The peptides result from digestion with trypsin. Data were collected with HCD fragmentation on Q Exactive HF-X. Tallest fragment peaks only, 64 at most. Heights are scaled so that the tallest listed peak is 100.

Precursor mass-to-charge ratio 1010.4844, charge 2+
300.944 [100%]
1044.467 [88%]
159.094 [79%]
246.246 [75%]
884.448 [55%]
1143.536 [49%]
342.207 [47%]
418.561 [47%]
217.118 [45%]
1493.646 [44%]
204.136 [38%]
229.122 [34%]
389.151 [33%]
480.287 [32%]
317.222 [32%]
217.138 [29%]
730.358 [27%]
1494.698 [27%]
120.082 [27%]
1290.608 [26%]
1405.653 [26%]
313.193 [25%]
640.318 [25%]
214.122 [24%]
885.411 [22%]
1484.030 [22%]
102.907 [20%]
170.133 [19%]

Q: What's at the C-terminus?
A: It is lysine (K).

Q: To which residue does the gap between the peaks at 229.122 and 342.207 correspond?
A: The spacing comes out at 113.085. That corresponds to leucine or isoleucine (L/I), residue mass 113.084.

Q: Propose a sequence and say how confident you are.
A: IDIWSDFVC(cam)PFC(cam)YIGK
Probability correct: 0.99

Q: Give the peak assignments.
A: 1044.467 is y8, 159.094 is immonium W, 884.448 is y7, 1143.536 is y9, 342.207 is b3, 204.136 is y2, 229.122 is b2, 389.151 is int(WSD), 480.287 is y4, 317.222 is y3, 730.358 is b6, 120.082 is immonium F, 1290.608 is y10, 1405.653 is y11, 640.318 is y5

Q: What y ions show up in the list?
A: y2, y3, y4, y5, y7, y8, y9, y10 and y11.

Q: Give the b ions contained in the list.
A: b2, b3 and b6.

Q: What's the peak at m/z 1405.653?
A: That's y11 at m/z 1405.653, in other words the last 11 residues (DFVCPFCYIGK), charge 1+.